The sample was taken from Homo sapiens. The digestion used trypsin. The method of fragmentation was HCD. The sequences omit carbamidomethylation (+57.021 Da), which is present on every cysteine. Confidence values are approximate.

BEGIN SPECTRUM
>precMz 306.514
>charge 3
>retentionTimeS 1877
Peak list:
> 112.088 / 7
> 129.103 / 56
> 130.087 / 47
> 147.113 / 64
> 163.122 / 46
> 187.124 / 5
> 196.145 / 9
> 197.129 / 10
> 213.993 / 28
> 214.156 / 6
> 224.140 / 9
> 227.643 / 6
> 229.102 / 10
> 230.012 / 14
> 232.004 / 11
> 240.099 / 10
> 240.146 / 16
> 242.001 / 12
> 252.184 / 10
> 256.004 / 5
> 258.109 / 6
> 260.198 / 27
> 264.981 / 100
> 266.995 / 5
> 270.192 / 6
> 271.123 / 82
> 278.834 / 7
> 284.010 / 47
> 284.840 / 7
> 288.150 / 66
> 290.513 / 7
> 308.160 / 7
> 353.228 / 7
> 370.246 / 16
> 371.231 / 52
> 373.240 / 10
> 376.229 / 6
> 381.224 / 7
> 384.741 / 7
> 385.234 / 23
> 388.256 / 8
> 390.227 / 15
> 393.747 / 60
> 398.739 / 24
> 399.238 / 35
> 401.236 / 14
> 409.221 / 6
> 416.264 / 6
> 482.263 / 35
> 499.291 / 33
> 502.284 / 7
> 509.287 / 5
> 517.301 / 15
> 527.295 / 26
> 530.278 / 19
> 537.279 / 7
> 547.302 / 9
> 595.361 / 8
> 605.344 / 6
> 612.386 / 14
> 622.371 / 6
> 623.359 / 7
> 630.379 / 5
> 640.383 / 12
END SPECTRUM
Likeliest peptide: MRIEQLK
Reliability: firm, 99%
Modified residues: none | Matched intensity: 56% | Backbone bonds with an ion: 6 of 6 | Source protein: Beclin 1-associated autophagy-related key regulator (ATG14, Q6ZNE5) | Location: 118-124 | Species: Homo sapiens
Fragment annotation: 112.09 imm R-17; 129.10 y1-18; 130.09 y1-17; 147.11 y1; 240.10 internal-EQ-18; 258.11 internal-EQ; 260.20 y2; 270.19 internal-RI; 271.12 b2-17; 288.15 b2; 370.25 y3-18; 371.23 y3-17; 373.24 a3; 381.22 internal-RIE-18; 384.74 y6-18^2; 385.23 y6-17^2; 388.26 y3; 393.75 y6^2; 399.24 internal-RIE; 401.24 b3; 499.29 y4-18; 502.28 a4; 517.30 y4; 527.30 internal-RIEQ; 530.28 b4; 630.38 y5